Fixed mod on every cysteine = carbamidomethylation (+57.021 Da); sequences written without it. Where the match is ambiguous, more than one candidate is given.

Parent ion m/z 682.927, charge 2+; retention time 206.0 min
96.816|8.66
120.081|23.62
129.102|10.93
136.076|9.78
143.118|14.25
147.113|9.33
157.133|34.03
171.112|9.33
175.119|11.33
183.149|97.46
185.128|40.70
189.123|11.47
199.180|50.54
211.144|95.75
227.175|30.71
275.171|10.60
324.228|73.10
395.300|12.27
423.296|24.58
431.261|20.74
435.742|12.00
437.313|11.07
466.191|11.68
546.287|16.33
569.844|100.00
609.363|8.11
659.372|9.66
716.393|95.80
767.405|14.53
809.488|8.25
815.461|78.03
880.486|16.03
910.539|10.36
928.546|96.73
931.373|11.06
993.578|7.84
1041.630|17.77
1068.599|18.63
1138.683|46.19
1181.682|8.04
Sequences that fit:
#1 LLPILVGLDGVQK (confidence 99%)
Cleavage: one end was not made by the enzyme
Annotation:
mz,ion
569.844,y11^2
183.149,int(LP-28)
928.546,y9
716.393,y7
211.144,int(LP)
815.461,y8
324.228,b3
199.180,a2
1138.683,y11
227.175,b2
423.296,int(PILV)
431.261,y4
1041.630,y10
546.287,y5
143.118,int(GL-28)
437.313,b4
129.102,y1-18
275.171,y2
910.539,y9-18
659.372,y6
147.113,y1
171.112,int(GL)

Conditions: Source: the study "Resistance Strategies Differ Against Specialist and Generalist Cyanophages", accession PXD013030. Experimental condition: organism: Synechococcus; treatment: cyanophage infection. Protease used: trypsin. Recorded with HCD fragmentation (instrument: Q Exactive).